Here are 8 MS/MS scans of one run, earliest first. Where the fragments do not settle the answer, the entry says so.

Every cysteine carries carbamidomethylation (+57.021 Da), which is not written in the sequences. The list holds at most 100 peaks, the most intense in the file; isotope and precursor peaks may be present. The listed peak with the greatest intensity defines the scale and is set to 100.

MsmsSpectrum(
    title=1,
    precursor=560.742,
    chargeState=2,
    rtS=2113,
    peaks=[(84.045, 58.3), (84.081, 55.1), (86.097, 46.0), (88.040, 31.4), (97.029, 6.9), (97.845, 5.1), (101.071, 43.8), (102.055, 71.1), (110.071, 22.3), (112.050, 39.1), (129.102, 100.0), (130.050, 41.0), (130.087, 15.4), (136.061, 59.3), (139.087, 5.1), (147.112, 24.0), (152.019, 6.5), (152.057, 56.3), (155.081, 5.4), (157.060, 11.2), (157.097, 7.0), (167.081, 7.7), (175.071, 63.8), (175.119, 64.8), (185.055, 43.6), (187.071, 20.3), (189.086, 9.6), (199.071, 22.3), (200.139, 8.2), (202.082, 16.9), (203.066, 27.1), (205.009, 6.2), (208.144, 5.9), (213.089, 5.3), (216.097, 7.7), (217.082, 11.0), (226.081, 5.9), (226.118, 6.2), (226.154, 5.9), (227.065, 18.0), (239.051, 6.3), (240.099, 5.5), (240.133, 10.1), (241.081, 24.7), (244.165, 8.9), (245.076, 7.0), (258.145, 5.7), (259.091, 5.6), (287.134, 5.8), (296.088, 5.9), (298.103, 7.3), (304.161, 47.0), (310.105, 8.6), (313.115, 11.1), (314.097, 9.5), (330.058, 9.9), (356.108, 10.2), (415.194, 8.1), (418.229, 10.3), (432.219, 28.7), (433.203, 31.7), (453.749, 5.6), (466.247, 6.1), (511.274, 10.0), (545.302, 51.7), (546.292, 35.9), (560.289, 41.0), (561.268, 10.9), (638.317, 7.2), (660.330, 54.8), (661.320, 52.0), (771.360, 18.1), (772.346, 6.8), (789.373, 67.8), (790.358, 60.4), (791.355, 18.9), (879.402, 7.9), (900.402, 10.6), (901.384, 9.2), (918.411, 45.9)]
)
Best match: no confident match

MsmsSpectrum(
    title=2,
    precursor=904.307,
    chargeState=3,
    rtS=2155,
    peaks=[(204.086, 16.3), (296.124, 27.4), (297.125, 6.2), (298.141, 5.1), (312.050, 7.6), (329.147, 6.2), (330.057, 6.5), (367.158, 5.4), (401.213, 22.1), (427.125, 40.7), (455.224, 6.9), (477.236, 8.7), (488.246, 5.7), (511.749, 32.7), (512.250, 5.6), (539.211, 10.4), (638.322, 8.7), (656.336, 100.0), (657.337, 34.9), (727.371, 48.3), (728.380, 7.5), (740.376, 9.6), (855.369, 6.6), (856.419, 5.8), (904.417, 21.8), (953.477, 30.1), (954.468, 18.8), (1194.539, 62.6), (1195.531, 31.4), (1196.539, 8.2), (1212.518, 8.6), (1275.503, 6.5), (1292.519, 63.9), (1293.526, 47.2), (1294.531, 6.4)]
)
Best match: no confident match

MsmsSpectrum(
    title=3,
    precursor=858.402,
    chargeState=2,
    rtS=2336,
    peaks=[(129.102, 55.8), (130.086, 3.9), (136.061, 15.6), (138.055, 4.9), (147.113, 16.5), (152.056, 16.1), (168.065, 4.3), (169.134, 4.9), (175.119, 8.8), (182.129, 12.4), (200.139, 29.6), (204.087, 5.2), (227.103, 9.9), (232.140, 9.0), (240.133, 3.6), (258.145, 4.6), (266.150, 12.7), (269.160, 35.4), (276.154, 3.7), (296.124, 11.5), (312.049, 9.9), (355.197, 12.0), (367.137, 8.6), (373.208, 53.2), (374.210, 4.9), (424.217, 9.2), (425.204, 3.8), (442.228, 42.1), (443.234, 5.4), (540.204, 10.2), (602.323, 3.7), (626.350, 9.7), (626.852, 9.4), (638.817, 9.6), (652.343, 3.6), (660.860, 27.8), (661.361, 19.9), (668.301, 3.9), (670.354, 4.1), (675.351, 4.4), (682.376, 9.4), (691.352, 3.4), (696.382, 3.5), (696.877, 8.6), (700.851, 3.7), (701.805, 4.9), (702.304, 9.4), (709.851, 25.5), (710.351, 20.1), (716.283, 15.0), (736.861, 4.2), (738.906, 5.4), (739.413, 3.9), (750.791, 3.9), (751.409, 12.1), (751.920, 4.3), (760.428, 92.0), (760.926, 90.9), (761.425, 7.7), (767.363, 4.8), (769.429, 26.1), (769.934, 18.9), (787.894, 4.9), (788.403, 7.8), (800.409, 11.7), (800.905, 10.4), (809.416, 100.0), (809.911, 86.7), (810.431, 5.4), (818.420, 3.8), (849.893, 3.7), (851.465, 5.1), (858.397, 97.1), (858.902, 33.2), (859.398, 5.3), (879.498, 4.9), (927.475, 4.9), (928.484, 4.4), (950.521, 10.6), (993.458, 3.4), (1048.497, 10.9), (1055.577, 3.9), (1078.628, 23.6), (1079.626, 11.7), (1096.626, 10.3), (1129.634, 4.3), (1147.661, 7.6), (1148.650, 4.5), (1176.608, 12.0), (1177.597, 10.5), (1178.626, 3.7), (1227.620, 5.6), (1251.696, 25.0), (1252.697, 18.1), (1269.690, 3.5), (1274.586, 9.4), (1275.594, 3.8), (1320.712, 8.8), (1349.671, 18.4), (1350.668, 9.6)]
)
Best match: unknown

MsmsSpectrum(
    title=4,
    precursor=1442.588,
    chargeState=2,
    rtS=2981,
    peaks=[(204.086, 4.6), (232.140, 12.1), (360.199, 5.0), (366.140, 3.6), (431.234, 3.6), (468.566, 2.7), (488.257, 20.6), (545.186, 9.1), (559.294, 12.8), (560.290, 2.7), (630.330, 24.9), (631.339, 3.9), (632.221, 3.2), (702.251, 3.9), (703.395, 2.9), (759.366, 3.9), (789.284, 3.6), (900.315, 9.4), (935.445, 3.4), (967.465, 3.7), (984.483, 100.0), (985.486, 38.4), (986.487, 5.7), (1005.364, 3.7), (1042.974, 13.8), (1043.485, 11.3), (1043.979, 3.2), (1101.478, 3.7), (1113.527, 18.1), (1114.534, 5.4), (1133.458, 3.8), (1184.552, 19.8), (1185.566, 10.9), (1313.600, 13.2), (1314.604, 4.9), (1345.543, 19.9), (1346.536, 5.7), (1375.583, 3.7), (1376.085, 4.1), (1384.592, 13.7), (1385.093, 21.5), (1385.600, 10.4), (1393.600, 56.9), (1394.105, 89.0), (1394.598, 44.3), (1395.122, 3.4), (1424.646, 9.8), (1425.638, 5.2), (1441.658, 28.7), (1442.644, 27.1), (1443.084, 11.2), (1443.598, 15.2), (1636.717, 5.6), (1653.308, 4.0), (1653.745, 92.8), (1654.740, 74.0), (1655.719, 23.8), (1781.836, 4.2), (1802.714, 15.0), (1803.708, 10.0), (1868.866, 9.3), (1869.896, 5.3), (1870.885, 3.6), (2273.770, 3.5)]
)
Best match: [+42.0106]-TTES[+79.9663]GSDSESKPDQEAEPQEAAGAQGR
P(correct): 0.30
Not ruled out: [+42.0106]-TTESGS[+79.9663]DSESKPDQEAEPQEAAGAQGR (0.25); [+42.0106]-TT[+79.9663]ESGSDSESKPDQEAEPQEAAGAQGR (0.20); [+42.0106]-T[+79.9663]TESGSDSESKPDQEAEPQEAAGAQGR (0.20)
Ion assignments, taking the likeliest candidate:
232.140  y2+
360.199  y3+
431.234  y4+
488.257  y5+
559.294  y6+
630.330  y7+
759.366  y8+
984.483  y10+
1113.527  y11+
1184.552  y12+
1313.600  y13+
1653.745  y16+
1781.836  y17+
1868.866  y18+
1042.974  y20++
967.465  y10-NH3+
1424.646  y14-NH3+
1636.717  y16-NH3+
702.251  b7-H3PO4+
789.284  b8-H3PO4+
1005.364  b10-H3PO4+
1133.458  b11-H3PO4+
1345.543  b13-H3PO4+
1802.714  b17-H3PO4+
1393.600  precursor-H3PO4++
631.339  y7+ iso1
985.486  y10+ iso1
986.487  y10+ iso2
1114.534  y11+ iso1
1185.566  y12+ iso1
1314.604  y13+ iso1
1346.536  b13-H3PO4+ iso1
1394.105  precursor-H3PO4++ iso1
1394.598  precursor-H3PO4++ iso2
1425.638  y14-NH3+ iso1
1654.740  y16+ iso1
1803.708  b17-H3PO4+ iso1

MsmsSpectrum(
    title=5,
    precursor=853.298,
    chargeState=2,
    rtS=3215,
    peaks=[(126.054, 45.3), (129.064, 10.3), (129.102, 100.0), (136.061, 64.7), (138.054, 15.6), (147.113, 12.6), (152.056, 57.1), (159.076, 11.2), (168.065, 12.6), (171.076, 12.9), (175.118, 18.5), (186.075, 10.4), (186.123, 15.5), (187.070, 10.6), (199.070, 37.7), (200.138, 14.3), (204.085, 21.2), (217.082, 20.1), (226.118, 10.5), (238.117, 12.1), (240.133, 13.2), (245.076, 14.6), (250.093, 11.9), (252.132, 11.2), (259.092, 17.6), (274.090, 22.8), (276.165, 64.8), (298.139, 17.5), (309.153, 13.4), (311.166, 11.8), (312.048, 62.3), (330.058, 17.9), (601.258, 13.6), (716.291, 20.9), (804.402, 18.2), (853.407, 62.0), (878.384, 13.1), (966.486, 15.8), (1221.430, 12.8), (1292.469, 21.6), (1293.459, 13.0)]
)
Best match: unassigned

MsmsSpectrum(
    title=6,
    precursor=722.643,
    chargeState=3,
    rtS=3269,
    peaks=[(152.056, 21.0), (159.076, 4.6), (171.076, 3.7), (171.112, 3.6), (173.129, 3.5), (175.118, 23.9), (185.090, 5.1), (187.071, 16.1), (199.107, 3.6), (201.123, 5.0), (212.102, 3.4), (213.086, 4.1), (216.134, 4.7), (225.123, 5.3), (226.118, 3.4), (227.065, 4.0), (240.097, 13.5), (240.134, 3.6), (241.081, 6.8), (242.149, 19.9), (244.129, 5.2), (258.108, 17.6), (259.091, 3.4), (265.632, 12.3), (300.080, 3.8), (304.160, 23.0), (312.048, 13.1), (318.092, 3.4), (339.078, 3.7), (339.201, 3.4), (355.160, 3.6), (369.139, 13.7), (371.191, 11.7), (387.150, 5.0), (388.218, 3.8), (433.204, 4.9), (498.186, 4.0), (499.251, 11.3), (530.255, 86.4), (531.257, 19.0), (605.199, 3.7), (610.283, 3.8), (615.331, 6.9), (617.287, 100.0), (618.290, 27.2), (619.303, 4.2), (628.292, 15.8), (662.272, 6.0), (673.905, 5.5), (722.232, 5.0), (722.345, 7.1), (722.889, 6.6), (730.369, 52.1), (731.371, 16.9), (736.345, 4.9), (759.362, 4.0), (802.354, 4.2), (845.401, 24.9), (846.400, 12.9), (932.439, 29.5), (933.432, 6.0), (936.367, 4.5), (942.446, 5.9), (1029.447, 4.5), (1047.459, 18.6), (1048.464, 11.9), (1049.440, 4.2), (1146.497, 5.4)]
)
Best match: [+42.0106]-WEAGSAGAAS[+79.9663]PEELASPEER
P(correct): 0.55
Not ruled out: something unlisted (0.45)
Ion assignments:
175.118  y1+
304.160  y2+
433.204  y3+
530.255  y4+
265.632  y4++
617.287  y5+
662.272  y11++
240.097  internal EAG-H2O
258.108  internal EAG
531.257  y4+ iso1
618.290  y5+ iso1

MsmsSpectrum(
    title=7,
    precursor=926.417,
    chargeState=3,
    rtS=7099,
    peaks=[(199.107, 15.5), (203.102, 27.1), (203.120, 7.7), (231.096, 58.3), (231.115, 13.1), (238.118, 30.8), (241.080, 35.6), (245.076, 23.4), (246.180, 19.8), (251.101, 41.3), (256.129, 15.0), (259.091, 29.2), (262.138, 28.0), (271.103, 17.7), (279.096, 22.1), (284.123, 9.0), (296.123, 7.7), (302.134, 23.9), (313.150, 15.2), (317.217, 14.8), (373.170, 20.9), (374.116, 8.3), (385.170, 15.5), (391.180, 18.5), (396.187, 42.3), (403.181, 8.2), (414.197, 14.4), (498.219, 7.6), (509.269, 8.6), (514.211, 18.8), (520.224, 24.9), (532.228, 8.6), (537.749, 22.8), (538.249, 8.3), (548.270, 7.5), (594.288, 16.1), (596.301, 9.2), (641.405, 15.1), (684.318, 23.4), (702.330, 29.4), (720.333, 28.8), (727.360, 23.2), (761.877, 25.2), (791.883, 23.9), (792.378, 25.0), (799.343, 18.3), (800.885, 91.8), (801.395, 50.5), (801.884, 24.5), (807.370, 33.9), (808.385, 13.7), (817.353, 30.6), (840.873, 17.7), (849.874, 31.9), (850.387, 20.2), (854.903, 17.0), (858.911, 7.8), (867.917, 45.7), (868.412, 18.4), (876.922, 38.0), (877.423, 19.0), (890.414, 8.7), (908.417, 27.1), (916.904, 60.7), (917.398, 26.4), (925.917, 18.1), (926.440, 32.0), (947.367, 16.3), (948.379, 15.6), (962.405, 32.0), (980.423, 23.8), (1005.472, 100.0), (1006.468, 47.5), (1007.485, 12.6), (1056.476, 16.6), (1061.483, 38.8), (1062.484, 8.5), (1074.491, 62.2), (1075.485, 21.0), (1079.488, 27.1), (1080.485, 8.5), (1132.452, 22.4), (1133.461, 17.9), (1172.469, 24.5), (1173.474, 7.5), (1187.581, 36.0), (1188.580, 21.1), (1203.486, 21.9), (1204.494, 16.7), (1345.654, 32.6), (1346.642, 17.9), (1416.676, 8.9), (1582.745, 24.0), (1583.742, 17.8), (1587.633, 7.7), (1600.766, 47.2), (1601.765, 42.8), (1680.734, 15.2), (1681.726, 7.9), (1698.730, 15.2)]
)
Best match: no confident match

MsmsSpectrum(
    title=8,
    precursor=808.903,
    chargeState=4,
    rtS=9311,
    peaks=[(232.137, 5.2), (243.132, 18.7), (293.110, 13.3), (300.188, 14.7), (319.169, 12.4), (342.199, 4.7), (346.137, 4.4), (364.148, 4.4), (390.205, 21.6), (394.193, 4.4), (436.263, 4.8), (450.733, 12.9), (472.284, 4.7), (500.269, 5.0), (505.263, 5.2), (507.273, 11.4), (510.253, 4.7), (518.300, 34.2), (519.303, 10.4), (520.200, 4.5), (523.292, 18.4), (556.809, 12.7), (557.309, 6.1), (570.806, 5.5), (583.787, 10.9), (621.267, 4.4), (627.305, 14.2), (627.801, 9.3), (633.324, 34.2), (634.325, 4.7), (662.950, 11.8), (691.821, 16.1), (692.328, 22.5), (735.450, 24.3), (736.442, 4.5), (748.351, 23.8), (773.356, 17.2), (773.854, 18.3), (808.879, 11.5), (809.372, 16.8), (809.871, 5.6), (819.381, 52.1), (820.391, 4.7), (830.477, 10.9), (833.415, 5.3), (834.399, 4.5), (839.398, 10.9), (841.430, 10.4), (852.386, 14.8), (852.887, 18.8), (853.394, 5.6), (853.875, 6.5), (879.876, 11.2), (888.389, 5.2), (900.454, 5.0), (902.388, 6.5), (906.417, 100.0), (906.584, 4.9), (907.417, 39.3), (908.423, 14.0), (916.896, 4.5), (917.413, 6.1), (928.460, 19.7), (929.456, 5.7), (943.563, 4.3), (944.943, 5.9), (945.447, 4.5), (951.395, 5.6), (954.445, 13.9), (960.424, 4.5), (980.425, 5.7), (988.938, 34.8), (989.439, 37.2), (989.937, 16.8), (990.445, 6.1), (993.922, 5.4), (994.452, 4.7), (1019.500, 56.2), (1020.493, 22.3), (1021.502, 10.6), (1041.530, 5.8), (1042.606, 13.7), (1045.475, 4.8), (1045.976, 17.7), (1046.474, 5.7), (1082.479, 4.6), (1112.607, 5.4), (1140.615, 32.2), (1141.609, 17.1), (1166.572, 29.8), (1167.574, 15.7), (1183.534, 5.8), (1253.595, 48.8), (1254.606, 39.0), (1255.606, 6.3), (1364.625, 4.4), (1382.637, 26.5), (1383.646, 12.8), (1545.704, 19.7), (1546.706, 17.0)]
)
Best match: no peptide assigned

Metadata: The study's record names Macaca mulatta and Rattus norvegicus. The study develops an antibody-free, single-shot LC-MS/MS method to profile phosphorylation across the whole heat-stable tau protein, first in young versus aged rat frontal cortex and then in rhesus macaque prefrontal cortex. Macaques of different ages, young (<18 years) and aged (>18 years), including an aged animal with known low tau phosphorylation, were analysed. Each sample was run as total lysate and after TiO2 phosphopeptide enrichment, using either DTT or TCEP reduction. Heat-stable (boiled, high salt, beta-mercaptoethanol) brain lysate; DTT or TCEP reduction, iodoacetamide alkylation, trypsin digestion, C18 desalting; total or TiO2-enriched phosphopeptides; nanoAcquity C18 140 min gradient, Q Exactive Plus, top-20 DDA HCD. Sample conditions: material: dorsolateral prefrontal cortex; time: 19.5 years of age; age group: aged, low tau phosphorylation; extract: heat-stable fraction, TiO2 phosphopeptide enrichment. Protein digestion was performed with trypsin.